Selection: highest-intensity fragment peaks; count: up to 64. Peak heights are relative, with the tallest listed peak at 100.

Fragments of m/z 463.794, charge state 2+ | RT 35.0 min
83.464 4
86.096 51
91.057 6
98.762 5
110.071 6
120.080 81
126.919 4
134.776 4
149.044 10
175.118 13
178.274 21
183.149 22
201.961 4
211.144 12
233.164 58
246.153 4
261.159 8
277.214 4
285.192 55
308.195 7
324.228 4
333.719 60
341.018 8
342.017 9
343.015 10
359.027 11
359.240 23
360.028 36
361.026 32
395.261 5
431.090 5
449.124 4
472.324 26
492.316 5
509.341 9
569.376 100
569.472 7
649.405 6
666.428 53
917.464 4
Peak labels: y1 +R at 175.118, y2 +A at 246.153, y3 +I at 359.240, y4 +I at 472.324, y5 +P at 569.376, y5++ at 285.192, y6 +P at 666.428, y6++ at 333.719, b2 +FL at 261.159, y6-NH3 at 649.405, a2 at 233.164, int LP-CO at 183.149, int LP at 211.144, int LPP at 308.195, int PII at 324.228, int PIIA at 395.261, int PPIIA at 492.316, imm(L/I) at 86.096, imm(F) at 120.080
First choice: FLPPIIAR
Match probability: 99%
Elemental formula: C46H75N11O9 | Monoisotopic mass: 925.5749 Da | Matched intensity: 75% | Bonds covered: 6 of 7 | Cleavage: one end was not made by the enzyme

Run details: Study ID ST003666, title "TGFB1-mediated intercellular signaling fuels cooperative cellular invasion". Sample from Homo sapiens. The sample: material: conditioned medium; strain: follower subpopulation. Protease used: trypsin. Instrument and fragmentation method: Thermo Orbitrap Fusion Lumos Tribrid, HCD.